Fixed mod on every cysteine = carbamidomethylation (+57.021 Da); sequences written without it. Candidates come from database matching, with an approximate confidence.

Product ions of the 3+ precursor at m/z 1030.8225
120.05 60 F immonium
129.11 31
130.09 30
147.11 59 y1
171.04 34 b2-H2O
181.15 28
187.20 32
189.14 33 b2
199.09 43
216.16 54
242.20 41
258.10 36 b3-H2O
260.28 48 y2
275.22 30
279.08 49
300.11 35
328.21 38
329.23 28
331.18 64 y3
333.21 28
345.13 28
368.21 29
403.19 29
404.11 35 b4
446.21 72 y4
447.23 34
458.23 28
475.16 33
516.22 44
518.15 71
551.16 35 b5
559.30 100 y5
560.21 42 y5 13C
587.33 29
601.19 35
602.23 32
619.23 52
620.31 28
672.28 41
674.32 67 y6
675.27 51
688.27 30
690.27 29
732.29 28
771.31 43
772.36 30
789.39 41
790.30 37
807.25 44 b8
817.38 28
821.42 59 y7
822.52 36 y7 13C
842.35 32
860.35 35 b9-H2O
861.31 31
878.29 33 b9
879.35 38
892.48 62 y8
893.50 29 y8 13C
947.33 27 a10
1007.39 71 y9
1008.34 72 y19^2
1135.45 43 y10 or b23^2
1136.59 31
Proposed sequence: STSQFGQAAPTFGDTSTGTLQDAFDLDALK
Assignment confidence: very strong, 99%
Mods: none; Chemical formula: C134H204N34O50; Mass error: -0.3 ppm; Explained intensity: 46%; Cleavages seen: 15 of 29; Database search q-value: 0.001; Order not shown by the fragments: S1-T2, S3-Q4, G6-A8, P10-T11, F12-Q21

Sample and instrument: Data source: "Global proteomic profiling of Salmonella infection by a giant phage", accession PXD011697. Derived from Salmonella phage SPN3US. The sample: material: cells; medium: M9CA medium with glucose. The sample was digested using trypsin. Spectra from Orbitrap Fusion Lumos. Fragment m/z values are accurate only to about 0.5.